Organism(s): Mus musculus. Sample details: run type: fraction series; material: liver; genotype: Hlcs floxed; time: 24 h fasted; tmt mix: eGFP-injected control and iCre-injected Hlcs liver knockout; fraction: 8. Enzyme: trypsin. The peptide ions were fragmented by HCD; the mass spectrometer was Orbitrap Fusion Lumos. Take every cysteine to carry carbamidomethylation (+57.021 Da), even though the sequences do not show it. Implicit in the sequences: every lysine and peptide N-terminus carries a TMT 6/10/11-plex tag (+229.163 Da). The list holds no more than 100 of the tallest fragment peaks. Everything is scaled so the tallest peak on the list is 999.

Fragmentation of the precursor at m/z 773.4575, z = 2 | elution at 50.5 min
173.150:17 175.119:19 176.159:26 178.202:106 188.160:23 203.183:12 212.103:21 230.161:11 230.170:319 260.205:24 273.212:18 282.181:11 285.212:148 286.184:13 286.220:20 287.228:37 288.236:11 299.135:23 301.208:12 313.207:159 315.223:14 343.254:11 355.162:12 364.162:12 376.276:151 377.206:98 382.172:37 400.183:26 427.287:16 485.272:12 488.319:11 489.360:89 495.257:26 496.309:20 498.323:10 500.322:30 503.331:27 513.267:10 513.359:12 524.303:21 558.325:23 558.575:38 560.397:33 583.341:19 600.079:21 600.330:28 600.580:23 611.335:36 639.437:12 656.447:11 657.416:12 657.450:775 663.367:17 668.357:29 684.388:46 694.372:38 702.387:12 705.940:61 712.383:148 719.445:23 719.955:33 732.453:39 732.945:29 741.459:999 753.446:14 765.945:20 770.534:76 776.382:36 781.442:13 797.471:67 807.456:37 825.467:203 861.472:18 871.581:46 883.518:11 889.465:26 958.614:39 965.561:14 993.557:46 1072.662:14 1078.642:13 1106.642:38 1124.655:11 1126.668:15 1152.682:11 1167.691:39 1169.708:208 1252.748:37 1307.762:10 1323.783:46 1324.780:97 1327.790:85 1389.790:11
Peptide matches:
1) M[Oxidation]PNSTIPALK - high, 99%
Elemental formula: C63[13C]8H122N14[15N]2O19S; Explained intensity: 64%; Bond coverage: 9 of 9; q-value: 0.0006; Order not fixed by the main ion series: none
Fragment assignments:
  230.170 intact tag
  282.181 internal IPA
  299.135 internal PNS
  376.276 y(1)
  377.206 b(1)
  400.183 internal PNST
  427.287 y(6)-H2O^2
  489.360 y(2)
  513.267 internal PNSTI
  524.303 b(3)-CH4SO
  560.397 y(3)
  611.335 b(4)-CH4SO
  639.437 y(4)-H2O
  657.450 y(4)
  712.383 b(5)-CH4SO
  741.459 precursor-CH4SO^2
  770.534 y(5)
  776.382 b(5)
  825.467 b(6)-CH4SO
  861.472 a(6)
  871.581 y(6)
  889.465 b(6)
  958.614 y(7)
  993.557 b(8)-CH4SO
  1072.662 y(8)
  1106.642 b(9)-CH4SO
  1152.682 y(9)-NH3
  1169.708 y(9)